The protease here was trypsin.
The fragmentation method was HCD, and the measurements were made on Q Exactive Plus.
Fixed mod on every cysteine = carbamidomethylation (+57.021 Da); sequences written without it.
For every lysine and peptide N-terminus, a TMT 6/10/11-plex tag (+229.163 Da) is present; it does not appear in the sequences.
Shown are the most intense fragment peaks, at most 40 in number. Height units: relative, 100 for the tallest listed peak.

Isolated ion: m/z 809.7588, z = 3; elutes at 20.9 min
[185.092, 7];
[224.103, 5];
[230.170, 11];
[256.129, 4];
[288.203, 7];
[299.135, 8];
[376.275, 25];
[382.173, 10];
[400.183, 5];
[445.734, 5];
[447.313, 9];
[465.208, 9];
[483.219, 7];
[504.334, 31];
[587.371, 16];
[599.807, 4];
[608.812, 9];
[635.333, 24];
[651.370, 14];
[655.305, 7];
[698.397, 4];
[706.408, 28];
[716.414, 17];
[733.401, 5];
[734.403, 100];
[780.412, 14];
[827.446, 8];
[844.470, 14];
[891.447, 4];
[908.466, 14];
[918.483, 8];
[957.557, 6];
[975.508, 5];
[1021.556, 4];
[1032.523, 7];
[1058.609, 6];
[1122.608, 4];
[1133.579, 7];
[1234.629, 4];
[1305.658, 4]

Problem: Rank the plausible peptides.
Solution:
  SFGGGVPSGGTTATLQEM(+15.99)GAK | 99%

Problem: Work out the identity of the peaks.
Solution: 185.092 = internal PS, 230.170 = intact tag, 299.135 = internal PSGG, 376.275 = y1, 400.183 = internal PSGGT, 445.734 = y6-H2O(2+), 447.313 = y2, 504.334 = y3, 587.371 = y4-CH4SO, 635.333 = b5, 651.370 = y4, 706.408 = a6, 716.414 = y5-CH4SO, 734.403 = b6, 780.412 = y5, 844.470 = y6-CH4SO, 891.447 = y6-NH3, 908.466 = y6, 918.483 = b8, 957.557 = y7-CH4SO, 975.508 = b9, 1021.556 = y7, 1032.523 = b10, 1058.609 = y8-CH4SO, 1122.608 = y8, 1133.579 = b11, 1234.629 = b12, 1305.658 = b13

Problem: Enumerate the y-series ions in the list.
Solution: y1, y2, y3, y4, y5, y6, y7 and y8.